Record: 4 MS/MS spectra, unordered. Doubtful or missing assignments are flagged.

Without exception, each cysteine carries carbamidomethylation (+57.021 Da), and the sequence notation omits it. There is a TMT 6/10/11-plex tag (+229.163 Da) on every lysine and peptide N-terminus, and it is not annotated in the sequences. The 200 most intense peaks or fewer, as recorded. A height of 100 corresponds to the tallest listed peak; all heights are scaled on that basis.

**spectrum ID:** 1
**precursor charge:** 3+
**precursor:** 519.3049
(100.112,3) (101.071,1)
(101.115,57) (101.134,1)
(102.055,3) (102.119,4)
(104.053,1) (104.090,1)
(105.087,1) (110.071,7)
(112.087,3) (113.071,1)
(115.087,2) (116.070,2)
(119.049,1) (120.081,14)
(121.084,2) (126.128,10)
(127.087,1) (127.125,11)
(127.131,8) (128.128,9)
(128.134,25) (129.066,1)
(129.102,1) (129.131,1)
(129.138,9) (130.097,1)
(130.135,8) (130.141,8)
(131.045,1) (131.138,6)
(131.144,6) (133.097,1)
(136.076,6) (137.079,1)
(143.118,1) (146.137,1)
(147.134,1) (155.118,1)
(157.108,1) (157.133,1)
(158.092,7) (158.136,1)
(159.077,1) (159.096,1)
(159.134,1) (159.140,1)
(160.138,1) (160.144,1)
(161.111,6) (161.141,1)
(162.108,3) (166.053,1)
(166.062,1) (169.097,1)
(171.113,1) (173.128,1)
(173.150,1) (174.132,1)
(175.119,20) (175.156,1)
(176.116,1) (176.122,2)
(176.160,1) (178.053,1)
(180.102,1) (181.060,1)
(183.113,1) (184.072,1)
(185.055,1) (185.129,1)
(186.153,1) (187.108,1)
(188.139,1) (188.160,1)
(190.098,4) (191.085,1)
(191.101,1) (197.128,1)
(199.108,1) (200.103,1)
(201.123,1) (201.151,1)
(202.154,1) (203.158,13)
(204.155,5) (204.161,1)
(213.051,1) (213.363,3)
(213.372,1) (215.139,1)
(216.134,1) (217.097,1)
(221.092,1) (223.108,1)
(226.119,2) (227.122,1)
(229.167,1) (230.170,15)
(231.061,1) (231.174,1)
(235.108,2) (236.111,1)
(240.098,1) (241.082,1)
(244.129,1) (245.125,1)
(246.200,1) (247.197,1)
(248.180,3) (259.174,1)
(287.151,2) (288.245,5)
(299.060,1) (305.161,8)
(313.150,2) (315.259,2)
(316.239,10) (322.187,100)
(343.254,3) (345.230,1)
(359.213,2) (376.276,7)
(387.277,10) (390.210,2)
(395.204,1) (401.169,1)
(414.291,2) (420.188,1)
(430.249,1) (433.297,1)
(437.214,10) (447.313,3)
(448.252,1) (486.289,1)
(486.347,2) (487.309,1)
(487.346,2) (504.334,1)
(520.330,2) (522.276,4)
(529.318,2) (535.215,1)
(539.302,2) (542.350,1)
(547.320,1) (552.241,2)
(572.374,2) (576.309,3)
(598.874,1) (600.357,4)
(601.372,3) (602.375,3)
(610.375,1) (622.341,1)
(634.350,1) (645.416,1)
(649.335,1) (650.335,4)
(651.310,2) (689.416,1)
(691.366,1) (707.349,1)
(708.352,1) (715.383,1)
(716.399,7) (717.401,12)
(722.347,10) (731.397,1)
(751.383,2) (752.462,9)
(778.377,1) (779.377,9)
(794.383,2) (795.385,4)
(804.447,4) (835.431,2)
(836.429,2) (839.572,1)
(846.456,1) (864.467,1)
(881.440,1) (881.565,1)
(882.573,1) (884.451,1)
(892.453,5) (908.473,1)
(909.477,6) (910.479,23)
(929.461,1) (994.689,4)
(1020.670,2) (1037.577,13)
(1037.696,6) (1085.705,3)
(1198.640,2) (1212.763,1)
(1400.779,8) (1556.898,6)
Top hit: LAQFDYGRK (tentative, 55%)
Peaks accounted for: 128.134 -> reporter; 230.170 -> whole tag; 120.081 -> imm F; 127.125 -> reporter; 126.128 -> reporter; 129.138 -> reporter; 128.128 -> reporter; 752.462 -> y4; 130.141 -> reporter; 130.135 -> reporter; 127.131 -> reporter; 376.276 -> y1; 131.144 -> reporter; 136.076 -> imm Y; 131.138 -> reporter; 804.447 -> b5; 343.254 -> b1; 112.087 -> imm R-NH3; 414.291 -> b2; 315.259 -> a1; 572.374 -> y3-NH3; 121.084 -> imm F isotope; 231.174 -> whole tag isotope; 101.071 -> imm Q; 542.350 -> b3; 129.131 -> reporter; 689.416 -> b4; 137.079 -> imm Y isotope

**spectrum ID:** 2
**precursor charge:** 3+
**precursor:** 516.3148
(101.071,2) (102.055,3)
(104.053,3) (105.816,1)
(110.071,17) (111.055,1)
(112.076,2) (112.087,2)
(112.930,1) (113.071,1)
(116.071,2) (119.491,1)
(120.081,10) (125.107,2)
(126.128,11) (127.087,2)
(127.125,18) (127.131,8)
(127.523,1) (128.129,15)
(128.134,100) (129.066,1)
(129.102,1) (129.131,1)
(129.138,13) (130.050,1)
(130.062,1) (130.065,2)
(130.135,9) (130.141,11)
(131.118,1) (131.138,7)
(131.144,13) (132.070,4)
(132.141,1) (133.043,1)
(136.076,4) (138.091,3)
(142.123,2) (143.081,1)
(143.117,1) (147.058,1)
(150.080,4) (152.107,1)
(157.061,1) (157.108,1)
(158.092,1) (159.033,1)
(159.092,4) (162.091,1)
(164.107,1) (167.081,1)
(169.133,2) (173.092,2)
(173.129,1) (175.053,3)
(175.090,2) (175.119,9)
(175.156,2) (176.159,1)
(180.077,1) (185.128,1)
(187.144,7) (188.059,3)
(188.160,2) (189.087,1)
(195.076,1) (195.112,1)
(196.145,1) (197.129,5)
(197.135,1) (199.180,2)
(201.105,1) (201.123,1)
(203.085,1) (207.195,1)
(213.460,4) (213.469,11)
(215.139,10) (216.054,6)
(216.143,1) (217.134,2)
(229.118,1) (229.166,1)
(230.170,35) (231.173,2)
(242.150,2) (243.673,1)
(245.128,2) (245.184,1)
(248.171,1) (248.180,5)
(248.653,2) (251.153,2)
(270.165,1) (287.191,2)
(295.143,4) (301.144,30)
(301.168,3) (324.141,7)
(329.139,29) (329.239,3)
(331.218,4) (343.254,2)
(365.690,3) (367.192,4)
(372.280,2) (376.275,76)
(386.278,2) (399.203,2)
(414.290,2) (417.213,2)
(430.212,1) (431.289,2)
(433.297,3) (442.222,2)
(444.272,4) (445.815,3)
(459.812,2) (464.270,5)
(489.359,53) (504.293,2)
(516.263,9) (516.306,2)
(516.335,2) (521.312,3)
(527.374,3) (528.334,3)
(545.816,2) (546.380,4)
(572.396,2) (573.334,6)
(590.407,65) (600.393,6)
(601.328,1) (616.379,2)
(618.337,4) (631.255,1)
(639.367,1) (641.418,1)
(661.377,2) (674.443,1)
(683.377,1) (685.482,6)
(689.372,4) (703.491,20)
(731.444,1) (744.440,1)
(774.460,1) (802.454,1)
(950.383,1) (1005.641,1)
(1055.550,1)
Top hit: no reliable match

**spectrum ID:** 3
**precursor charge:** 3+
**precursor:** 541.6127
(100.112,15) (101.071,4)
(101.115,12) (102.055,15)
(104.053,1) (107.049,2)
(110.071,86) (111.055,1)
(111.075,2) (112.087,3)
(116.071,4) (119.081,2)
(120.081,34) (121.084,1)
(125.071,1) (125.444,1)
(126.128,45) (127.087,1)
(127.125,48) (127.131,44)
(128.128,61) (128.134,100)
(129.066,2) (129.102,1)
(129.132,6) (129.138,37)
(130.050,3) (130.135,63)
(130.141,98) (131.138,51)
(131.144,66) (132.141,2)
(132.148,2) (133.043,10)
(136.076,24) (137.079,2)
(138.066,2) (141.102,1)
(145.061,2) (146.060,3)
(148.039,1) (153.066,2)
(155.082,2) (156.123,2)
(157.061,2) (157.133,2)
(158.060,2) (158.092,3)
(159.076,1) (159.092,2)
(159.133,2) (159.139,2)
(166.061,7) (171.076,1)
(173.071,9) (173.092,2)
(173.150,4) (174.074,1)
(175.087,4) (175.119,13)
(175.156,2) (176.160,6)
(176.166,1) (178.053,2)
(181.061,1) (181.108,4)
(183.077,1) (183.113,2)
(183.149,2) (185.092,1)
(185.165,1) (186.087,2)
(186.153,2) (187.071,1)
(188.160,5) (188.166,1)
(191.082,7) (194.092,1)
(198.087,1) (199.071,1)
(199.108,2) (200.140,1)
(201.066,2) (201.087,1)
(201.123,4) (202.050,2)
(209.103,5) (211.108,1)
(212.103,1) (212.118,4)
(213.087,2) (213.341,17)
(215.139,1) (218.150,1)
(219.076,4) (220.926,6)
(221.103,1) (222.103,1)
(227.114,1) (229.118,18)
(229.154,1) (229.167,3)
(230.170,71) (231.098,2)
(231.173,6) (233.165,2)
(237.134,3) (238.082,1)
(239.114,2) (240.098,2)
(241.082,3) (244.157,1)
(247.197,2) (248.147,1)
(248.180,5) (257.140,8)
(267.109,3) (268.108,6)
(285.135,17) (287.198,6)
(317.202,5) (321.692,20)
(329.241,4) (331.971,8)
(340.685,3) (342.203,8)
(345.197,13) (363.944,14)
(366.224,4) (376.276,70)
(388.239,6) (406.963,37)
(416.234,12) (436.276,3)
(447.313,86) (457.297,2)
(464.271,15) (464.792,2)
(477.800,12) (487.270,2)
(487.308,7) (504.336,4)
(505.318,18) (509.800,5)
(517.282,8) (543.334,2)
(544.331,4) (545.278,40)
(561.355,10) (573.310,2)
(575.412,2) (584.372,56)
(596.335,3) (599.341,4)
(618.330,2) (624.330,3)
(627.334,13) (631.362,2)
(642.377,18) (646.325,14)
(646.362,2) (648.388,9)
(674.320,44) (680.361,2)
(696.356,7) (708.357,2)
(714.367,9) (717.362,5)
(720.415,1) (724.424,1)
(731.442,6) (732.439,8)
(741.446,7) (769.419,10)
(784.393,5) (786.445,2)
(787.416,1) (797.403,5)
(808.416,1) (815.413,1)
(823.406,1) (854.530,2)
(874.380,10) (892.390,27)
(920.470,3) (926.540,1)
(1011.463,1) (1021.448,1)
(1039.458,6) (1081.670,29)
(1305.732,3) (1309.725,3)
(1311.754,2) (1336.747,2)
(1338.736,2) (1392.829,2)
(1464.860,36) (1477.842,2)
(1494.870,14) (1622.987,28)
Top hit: unidentified

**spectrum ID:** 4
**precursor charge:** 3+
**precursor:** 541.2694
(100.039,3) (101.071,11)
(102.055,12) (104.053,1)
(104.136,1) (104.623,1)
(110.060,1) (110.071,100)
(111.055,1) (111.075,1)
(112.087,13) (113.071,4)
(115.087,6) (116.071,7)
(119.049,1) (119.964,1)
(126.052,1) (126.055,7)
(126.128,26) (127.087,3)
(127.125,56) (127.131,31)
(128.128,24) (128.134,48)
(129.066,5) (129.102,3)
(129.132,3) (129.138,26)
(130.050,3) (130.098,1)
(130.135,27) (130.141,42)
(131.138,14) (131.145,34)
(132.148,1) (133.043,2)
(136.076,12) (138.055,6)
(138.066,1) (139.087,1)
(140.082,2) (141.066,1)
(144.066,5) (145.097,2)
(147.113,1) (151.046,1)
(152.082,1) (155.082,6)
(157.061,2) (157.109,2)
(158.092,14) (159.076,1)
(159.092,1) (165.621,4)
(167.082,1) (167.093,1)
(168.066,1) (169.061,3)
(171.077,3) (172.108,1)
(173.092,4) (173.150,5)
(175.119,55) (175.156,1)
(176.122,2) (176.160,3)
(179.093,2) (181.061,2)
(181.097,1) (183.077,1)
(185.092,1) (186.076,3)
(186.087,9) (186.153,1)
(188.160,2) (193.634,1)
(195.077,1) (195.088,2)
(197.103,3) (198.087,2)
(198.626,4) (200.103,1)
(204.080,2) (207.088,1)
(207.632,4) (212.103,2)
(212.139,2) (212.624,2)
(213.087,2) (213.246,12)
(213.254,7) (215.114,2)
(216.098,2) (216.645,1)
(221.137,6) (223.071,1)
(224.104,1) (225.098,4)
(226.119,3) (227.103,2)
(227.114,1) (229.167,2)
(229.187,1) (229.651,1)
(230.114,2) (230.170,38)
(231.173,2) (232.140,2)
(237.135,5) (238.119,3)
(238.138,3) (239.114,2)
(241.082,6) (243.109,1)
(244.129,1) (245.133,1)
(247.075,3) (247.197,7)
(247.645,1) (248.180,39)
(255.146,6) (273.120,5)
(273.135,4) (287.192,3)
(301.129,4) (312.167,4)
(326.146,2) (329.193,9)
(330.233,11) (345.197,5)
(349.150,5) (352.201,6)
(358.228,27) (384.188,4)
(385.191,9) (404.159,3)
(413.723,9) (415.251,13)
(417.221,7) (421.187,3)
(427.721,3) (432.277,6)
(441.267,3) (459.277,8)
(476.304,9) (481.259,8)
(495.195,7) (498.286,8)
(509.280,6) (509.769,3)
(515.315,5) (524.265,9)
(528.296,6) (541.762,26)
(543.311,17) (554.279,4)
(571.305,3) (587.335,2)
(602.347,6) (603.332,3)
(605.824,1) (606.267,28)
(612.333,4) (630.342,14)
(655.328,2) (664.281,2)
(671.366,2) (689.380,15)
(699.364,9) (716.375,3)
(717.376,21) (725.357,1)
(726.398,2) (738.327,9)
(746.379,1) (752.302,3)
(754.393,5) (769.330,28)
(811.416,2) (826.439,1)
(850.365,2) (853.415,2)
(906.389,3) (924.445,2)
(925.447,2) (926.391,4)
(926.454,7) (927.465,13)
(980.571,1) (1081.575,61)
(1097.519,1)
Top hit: no peptide assigned

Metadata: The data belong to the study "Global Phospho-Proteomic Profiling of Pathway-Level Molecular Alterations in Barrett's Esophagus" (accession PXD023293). The material is from Homo sapiens. Enzymatic digestion was performed using trypsin. Instrument for these spectra: Q Exactive HF-X. Fragments with a clear isotope pattern were recalculated as singly charged ions.